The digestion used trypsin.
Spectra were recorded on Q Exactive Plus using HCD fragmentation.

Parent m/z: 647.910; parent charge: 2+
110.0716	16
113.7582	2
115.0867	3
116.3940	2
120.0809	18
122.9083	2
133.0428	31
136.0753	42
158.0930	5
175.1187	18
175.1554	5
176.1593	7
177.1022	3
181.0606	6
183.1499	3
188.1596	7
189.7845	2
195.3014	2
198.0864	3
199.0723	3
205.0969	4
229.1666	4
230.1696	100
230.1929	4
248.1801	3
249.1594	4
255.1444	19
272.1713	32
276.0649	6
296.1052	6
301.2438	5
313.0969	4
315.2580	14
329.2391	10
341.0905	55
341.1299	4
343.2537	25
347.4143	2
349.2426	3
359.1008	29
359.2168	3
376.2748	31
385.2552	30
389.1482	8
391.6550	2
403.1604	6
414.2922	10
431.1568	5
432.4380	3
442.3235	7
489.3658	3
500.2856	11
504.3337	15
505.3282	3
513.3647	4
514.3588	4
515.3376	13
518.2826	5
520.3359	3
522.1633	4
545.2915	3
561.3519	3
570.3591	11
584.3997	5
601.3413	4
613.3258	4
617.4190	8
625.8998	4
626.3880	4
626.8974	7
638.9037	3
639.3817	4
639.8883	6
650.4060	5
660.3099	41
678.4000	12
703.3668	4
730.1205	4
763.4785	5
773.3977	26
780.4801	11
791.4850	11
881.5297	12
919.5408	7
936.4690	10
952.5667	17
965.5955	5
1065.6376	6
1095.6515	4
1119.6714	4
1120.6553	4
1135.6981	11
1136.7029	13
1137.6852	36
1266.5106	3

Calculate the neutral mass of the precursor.
1293.805 Da, which is the difference m/z − 1.00728 multiplied by 2.

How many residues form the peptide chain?
The peptide has 7 residues.

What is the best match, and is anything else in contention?
(tmt)-LATYLQK(tmt) - 99%

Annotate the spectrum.
230.1696 -> whole tag, 136.0753 -> imm(Y), 376.2748 -> y1, 343.2537 -> b1, 952.5667 -> y6, 504.3337 -> y2, 315.2580 -> a1, 515.3376 -> b3, 678.4000 -> b4, 881.5297 -> y5, 791.4850 -> b5, 780.4801 -> y4, 414.2922 -> b2, 617.4190 -> y3, 919.5408 -> b6, 650.4060 -> a4, 638.9037 -> parent-H2O++

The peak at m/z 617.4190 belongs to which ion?
For m/z 617.4190, the assignment is y3: the last 3 residues (LQK), charge 1+.

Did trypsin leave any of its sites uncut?
None.